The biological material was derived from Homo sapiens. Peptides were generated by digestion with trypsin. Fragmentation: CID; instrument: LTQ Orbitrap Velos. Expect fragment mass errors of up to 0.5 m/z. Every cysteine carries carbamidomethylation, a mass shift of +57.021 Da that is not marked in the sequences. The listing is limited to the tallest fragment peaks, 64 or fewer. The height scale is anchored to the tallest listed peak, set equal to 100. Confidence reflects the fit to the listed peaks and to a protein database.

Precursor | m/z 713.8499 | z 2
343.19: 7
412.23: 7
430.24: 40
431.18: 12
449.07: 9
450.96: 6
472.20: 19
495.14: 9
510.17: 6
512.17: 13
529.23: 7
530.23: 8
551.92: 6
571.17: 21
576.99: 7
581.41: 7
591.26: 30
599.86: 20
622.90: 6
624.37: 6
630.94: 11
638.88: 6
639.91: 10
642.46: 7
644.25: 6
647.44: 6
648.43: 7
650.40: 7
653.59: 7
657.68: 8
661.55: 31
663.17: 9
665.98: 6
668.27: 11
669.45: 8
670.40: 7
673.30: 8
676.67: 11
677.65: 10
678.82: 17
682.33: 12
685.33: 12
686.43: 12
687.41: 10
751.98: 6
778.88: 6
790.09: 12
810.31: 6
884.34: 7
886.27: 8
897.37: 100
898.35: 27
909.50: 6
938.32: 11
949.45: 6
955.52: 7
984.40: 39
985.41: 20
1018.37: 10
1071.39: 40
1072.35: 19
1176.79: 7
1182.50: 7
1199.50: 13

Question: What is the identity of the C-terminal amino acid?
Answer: K = lysine.

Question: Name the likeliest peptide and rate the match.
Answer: LNQSSPDNVTDTK[+8.0142]
Chance of being right: 99%
Runners-up: none

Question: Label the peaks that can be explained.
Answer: 343.19 is y6(2+) | 449.07 is y8(2+) | 472.20 is y4 | 512.17 is b5-H2O | 530.23 is b5 | 571.17 is y5 | 591.26 is y11-H2O(2+) | 668.27 is y6-NH3 | 685.33 is y6 | 897.37 is y8 | 898.35 is y8 M+1 | 938.32 is b9-NH3 | 955.52 is b9 | 984.40 is y9 | 985.41 is y9 M+1 | 1071.39 is y10 | 1072.35 is y10 M+1 | 1182.50 is y11-NH3 | 1199.50 is y11

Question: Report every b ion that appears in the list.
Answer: b5 and b9.